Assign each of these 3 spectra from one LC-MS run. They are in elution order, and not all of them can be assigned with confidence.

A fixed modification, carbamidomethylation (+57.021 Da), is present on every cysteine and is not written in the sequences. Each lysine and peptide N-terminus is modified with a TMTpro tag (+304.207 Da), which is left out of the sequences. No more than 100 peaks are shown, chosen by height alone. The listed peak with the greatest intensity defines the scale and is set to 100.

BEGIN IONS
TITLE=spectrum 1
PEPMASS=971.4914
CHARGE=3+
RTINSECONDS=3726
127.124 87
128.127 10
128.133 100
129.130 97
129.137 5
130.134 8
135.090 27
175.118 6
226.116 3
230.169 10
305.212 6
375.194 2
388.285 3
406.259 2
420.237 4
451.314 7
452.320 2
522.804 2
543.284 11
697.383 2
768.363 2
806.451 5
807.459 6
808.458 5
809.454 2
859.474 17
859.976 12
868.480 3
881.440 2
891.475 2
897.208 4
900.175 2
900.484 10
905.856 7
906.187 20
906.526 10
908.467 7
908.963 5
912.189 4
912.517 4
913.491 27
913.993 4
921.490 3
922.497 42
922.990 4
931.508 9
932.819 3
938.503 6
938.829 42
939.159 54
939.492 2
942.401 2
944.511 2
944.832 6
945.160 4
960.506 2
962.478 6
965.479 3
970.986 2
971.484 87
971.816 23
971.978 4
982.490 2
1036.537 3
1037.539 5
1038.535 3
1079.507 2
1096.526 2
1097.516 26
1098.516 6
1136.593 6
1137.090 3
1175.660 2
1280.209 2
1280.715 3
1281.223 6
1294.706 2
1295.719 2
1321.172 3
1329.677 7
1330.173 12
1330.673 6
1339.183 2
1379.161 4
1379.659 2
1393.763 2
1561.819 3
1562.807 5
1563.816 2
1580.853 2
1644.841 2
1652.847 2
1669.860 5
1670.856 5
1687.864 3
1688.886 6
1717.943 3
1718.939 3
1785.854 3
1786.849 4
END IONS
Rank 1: DSSSSLTDPQVSYVKS(+79.97)PAAER - 90%
Precursor mass error: +2.1 ppm; Source protein: FERM, ARHGEF and pleckstrin domain-containing protein 2 (FARP2, O94887); Position in protein: 424-444
Peak annotations: tag reporter = 127.12, tag reporter = 128.13, tag reporter = 128.13, tag reporter = 129.13, tag reporter = 129.14, tag reporter = 130.13, y1 = 175.12, tag ion = 305.21, y3 = 375.19, b1 = 420.24, y7-H3PO4++ = 522.80, y5 = 543.28, y10-H3PO4++ = 697.38, b5 = 768.36, y13-H3PO4++ = 859.47, y13-H3PO4++ M+1 = 859.98, b6 = 881.44, y13++ = 908.47, y13++ M+1 = 908.96, prec-H3PO4+++ = 938.83, prec-H3PO4+++ M+1 = 939.16, prec-H3PO4+++ M+2 = 939.49, prec-H2O+++ = 965.48, prec+++ = 971.48, prec+++ M+1 = 971.82, b7 = 982.49, b8-H2O = 1079.51, b8 = 1097.52, b8 M+1 = 1098.52, b16-H3PO4++ = 1136.59, b16-H3PO4++ M+1 = 1137.09, y10-H3PO4 = 1393.76, y13-H3PO4 = 1717.94, y13-H3PO4 M+1 = 1718.94

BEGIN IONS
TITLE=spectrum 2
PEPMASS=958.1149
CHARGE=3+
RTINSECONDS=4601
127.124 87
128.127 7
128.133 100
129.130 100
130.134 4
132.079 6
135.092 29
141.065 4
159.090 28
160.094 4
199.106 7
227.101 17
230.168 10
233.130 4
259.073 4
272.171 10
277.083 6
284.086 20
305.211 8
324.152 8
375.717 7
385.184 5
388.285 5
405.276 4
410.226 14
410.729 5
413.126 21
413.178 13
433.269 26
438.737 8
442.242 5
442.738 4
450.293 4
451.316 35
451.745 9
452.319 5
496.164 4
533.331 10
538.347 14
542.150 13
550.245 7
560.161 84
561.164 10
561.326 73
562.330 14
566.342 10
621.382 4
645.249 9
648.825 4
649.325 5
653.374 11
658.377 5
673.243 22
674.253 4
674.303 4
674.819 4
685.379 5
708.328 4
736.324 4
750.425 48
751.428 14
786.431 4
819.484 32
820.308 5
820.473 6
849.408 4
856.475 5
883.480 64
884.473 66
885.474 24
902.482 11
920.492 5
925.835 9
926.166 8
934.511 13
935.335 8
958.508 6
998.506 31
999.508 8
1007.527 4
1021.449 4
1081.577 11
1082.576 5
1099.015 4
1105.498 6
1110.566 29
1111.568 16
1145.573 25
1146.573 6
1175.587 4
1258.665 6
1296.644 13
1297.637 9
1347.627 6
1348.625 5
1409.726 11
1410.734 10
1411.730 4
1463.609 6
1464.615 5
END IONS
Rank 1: QQPPEPEWIGDGESTS(+79.97)PSDK - 98%
Precursor mass error: -8.1 ppm; Source protein: ATP-binding cassette sub-family F member 1 (ABCF1, Q8NE71); Position in protein: 7-26
Peak annotations: tag reporter = 127.12, tag reporter = 128.13, tag reporter = 128.13, tag reporter = 129.13, tag reporter = 130.13, immonium W = 159.09, immonium W M+1 = 160.09, tag ion = 305.21, PPE internal = 324.15, y4++ = 375.72, a1 = 405.28, y5-H3PO4++ = 410.23, y5-H3PO4++ M+1 = 410.73, PEW internal = 413.18, b1 = 433.27, y1 = 451.32, y1 M+1 = 452.32, a2 = 533.33, PPEPE internal = 550.25, b2 = 561.33, b2 M+1 = 562.33, y2 = 566.34, y3 = 653.37, b3 = 658.38, PPEPEW internal = 736.32, y4 = 750.43, y4 M+1 = 751.43, a5 = 856.48, b5 = 884.47, b5 M+1 = 885.47, y7-H3PO4 = 1007.53, a7 = 1082.58, y7 = 1105.50, b7 = 1110.57, b7 M+1 = 1111.57, b8 = 1296.64, b8 M+1 = 1297.64, b9 = 1409.73, b9 M+1 = 1410.73, b9 M+2 = 1411.73, y11 = 1463.61, y11 M+1 = 1464.62

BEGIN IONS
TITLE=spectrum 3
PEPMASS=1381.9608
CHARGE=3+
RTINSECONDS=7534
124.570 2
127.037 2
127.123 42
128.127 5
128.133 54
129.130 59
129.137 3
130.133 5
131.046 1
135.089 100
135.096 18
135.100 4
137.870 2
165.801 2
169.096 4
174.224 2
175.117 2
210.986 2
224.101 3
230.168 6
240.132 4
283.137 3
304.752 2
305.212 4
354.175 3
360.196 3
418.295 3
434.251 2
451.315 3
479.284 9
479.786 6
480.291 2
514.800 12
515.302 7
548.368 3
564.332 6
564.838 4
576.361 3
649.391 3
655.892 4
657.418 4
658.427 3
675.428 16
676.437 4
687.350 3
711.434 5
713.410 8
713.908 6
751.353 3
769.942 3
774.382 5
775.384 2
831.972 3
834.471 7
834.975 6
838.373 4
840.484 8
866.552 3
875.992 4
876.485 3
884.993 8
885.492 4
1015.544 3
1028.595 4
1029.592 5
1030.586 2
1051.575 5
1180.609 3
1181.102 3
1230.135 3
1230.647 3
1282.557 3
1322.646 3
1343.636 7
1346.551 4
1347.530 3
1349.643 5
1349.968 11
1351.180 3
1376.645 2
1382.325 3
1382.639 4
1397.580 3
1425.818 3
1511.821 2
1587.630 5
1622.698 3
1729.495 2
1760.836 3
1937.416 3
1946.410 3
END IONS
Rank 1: EKPSFIDLETFNAGSDVGS(+79.97)DSEYESPFM(+15.99)GGAR - 75% or EKPSFIDLETFNAGSDVGSDS(+79.97)EYESPFM(+15.99)GGAR - 5%
Peak annotations under the best match: tag reporter = 127.12, tag reporter = 128.13, tag reporter = 128.13, tag reporter = 129.13, tag reporter = 129.14, tag reporter = 130.13, y1 = 175.12, tag ion = 305.21, y4 = 360.20, b1 = 434.25, b6++ = 655.89, y7-CH4SO = 687.35, b7++ = 713.41, b7++ M+1 = 713.91, y7 = 751.35, b8++ = 769.94, y8-CH4SO = 774.38, y8-CH4SO M+1 = 775.38, b9++ = 834.47, b9++ M+1 = 834.98, y8 = 838.37, b2 = 866.55, b10-H2O++ = 875.99, b10++ = 884.99, b10++ M+1 = 885.49, b12++ = 1015.54, b16++ = 1180.61, b16++ M+1 = 1181.10, b17++ = 1230.14, b17++ M+1 = 1230.65, y12-CH4SO = 1282.56, y12 = 1346.55, y13-CH4SO = 1397.58, b7 = 1425.82, y15-H3PO4 = 1587.63

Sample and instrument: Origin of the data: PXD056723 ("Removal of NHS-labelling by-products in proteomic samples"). Species listed for the study: Homo sapiens and Bos taurus. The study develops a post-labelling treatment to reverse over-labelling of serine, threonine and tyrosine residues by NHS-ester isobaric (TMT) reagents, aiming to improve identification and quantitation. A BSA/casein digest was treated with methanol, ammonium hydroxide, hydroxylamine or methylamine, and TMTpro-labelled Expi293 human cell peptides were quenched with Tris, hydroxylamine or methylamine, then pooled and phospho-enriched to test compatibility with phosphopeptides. Sample conditions: strain: Expi293; material: cell line tryptic peptides; treatment: pooled quench conditions; extract: phosphopeptide enriched (Zr IMAC); pooled channels: Tris, hydroxylamine, methylamine quench. The digesting enzyme was trypsin. Fragmentation: HCD; instrument: Orbitrap Ascend.